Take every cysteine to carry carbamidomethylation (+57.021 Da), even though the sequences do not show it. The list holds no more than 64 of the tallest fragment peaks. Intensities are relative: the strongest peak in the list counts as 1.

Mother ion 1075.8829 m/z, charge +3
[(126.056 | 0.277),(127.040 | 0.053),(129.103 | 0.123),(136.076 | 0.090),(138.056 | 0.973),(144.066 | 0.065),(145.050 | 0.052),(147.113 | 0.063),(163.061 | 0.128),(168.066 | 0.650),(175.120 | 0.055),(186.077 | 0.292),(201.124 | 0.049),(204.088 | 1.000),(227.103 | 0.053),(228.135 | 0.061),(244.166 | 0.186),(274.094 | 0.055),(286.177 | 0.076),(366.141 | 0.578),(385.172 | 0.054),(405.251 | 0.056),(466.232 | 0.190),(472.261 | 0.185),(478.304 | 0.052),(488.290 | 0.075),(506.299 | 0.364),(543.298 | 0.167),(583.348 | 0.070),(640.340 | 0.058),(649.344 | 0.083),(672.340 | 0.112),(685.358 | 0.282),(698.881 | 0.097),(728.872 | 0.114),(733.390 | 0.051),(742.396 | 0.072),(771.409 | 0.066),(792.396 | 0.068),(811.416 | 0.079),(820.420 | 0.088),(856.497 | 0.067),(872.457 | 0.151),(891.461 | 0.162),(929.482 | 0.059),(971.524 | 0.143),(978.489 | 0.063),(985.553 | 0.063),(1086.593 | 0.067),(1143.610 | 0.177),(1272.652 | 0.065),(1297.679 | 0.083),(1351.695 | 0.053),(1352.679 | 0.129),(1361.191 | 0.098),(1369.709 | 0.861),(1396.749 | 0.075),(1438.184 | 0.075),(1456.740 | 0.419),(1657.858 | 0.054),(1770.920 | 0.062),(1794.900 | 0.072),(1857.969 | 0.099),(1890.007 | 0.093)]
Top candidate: unidentified

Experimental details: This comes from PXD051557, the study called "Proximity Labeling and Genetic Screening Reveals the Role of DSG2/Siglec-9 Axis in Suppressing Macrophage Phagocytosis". Sampled organism(s): Homo sapiens. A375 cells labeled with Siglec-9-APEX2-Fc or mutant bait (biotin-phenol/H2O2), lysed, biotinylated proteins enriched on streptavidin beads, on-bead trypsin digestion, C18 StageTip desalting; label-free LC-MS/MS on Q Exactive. The peptides result from digestion with trypsin. Instrument used: Q Exactive. Fragmentation used: HCD.